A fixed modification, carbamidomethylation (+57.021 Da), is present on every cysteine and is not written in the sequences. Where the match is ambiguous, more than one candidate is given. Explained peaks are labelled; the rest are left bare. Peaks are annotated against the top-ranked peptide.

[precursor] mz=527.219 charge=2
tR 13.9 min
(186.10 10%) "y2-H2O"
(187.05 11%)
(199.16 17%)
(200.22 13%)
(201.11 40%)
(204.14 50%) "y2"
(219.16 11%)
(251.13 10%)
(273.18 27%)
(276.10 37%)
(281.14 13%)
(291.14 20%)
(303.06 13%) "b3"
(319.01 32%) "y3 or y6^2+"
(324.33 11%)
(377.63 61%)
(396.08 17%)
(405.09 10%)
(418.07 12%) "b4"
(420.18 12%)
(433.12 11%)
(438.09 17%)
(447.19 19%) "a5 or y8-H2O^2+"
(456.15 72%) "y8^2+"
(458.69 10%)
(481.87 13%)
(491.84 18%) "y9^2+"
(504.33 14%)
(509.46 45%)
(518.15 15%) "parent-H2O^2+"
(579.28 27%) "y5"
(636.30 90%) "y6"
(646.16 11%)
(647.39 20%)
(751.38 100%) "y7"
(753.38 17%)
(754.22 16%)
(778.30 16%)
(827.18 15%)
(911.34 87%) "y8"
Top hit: AACN(deam)GPYDGK
P(correct): 99%
Modified residues: deamidation on N4
Calculated monoisotopic mass: 1052.4233 Da
From protein: Glyoxalase domain-containing protein 4 (Glod4, Q9CPV4)
Protein positions: 43-52
Measured neutral mass: 1052.423 Da
Order not shown by the fragments: P6-D8, G9-K10

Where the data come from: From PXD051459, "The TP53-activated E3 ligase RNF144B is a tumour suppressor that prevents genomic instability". Organism(s): Mus musculus. Sample conditions: material: oncogene-expressing (E1A, HRas G12V) mouse embryonic fibroblasts; genotype: control shRNA (Renilla); medium: DMEM with 10% FBS. Cleavage enzyme: trypsin. Tandem mass spectra were obtained on Orbitrap Eclipse by means of HCD fragmentation. Fragment masses are of low resolution, good to about 0.5 m/z.